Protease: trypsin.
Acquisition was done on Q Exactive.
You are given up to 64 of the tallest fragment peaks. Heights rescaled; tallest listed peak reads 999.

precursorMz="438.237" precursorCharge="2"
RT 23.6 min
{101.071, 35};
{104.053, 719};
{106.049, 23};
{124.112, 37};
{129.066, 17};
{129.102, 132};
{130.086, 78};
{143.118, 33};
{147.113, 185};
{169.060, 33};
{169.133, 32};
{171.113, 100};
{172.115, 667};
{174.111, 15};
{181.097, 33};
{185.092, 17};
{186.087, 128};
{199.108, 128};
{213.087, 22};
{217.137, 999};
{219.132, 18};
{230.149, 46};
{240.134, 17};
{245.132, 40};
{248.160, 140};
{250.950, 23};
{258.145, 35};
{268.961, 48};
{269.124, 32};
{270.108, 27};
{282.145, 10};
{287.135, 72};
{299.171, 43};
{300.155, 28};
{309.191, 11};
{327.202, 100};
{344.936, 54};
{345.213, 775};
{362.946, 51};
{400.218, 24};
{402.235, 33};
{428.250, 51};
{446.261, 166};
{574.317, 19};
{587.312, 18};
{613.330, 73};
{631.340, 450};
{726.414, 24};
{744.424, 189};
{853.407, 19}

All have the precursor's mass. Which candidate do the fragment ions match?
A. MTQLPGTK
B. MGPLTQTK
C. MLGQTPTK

The answer is C, MLGQTPTK. b and y ions matched in the spectrum: 4 for A, 3 for B and 8 for C.

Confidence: very strong, 99%
Peaks accounted for: imm. Q (101.071) | imm. M (104.053) | y1-18 (129.102) | y1-17 (130.086) | LG-28 internal (143.118) | y1 (147.113) | LG internal (171.113) | TP-18 internal (181.097) | GQ internal (186.087) | TP internal (199.108) | a2 (217.137) | y2-18 (230.149) | b2 (245.132) | y2 (248.160) | GQT-18 internal (269.124) | TPT-18 internal (282.145) | GQT internal (287.135) | LGQ internal (299.171) | TPT internal (300.155) | y3-18 (327.202) | y3 (345.213) | LGQT internal (400.218) | y4-18 (428.250) | y4 (446.261) | y5 (574.317) | y6-18 (613.330) | y6 (631.340) | y7-18 (726.414) | y7 (744.424)